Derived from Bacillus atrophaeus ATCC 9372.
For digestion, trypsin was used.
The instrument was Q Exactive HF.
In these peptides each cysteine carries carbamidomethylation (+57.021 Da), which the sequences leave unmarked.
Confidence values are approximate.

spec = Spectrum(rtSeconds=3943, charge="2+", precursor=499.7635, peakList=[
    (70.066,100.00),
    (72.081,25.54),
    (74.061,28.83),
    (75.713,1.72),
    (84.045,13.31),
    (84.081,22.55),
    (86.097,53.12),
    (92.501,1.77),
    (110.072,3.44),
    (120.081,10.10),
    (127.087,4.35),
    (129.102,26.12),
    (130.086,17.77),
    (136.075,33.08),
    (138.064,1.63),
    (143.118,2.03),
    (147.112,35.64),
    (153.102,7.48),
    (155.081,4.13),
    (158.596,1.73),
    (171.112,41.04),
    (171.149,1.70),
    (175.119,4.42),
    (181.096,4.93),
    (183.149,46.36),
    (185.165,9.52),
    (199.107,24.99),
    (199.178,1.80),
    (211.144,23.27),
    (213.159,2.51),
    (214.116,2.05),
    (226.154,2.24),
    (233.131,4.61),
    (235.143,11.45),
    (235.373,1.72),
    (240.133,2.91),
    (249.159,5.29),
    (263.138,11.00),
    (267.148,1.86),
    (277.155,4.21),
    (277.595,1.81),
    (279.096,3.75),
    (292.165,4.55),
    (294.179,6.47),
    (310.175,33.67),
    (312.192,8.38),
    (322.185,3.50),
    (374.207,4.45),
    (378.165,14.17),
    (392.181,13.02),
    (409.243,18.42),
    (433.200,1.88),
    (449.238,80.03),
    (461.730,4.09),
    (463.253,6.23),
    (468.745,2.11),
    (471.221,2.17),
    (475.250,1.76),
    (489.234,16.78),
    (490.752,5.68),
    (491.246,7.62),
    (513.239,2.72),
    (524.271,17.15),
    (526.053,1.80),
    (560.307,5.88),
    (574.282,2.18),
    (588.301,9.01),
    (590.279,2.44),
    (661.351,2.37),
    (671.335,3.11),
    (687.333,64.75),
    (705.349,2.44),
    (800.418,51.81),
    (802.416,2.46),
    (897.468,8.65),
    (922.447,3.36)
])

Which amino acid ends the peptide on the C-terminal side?
K, lysine.

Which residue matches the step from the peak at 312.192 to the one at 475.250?
Taking the difference yields 163.058, in agreement with tyrosine (Y), residue mass 163.063.

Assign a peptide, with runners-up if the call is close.
TPLYDVYK, 0.99

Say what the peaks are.
  147.11 y1
  310.18 y2
  409.24 y3
  524.27 y4
  687.33 y5
  800.42 y6
  897.47 y7
  449.24 y7²⁺
  199.11 b2
  312.19 b3
  475.25 b4
  590.28 b5
  129.10 y1-H2O
  130.09 y1-NH3
  292.17 y2-H2O
  181.10 b2-H2O
  294.18 b3-H2O
  671.34 b6-H2O
  74.06 a1
  171.11 a2
  490.75 precursor-H2O²⁺
  491.25 precursor-NH3²⁺
  183.15 internal-PL-CO
  211.14 internal-PL
  235.14 internal-VY-CO
  249.16 internal-LY-CO
  263.14 internal-VY
  277.16 internal-LY
  279.10 internal-YD
  374.21 internal-PLY
  378.17 internal-YDV
  392.18 internal-LYD
  489.23 internal-PLYD
  588.30 internal-PLYDV
  70.07 immonium P
  72.08 immonium V
  84.08 immonium K-NH3
  86.10 immonium L/I
  136.08 immonium Y